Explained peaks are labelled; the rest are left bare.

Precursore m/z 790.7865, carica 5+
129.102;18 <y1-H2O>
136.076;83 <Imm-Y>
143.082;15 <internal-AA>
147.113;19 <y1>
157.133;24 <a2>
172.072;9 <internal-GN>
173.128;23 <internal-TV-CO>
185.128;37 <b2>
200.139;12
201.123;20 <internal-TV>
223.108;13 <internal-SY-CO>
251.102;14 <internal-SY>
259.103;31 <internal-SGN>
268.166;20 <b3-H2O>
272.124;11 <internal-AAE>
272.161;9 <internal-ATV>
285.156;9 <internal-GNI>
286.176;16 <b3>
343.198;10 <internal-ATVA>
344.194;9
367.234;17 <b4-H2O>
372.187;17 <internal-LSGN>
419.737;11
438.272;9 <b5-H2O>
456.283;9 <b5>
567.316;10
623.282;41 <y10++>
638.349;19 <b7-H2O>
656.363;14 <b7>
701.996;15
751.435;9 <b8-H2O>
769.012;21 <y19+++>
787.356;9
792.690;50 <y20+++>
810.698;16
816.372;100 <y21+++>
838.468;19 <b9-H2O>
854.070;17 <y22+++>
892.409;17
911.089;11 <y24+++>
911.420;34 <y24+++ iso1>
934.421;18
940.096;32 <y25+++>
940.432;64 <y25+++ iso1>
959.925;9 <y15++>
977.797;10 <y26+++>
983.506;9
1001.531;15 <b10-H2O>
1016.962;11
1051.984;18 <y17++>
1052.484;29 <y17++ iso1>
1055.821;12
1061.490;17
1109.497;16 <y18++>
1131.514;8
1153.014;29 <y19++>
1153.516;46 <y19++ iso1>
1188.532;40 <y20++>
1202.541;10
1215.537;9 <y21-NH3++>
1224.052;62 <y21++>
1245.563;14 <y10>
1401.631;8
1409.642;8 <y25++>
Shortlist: {"LATVAAEISYLSGNIAASDAIC(+57.02)ERIDHAC(+57.02)RTC(+57.02)NAQK": "90%"}
Elemental formula: C163H269N51O57S3
Calculated monoisotopic mass: 3948.8881 Da
Intensity explained: 86%
Backbone bonds with an ion: 16 of 35
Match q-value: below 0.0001
Protein match: Direct IAP-binding protein with low pI (LOC113499352, A0A7E5W4P8)
Protein positions: 149-184
Species: Trichoplusia ni
Precursor neutral mass: 3948.896 Da
Order not fixed by the main ion series: L1-A2, V4-A5, A6-E7, I8-Y10, G13-N14, A20-I21, C22-D26, H27-Q35

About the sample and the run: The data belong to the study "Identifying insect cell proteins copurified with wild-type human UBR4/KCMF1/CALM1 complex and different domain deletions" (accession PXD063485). Source organism: Trichoplusia ni. Conditions of this sample: strain: High Five cells; material: purified recombinant human UBR4/KCMF1/CALM1 complex with copurified insect proteins; extract: HisTrap affinity and size-exclusion purification. Digest: trypsin. Fragmentation was carried out by HCD, with Orbitrap Exploris 480 as the instrument.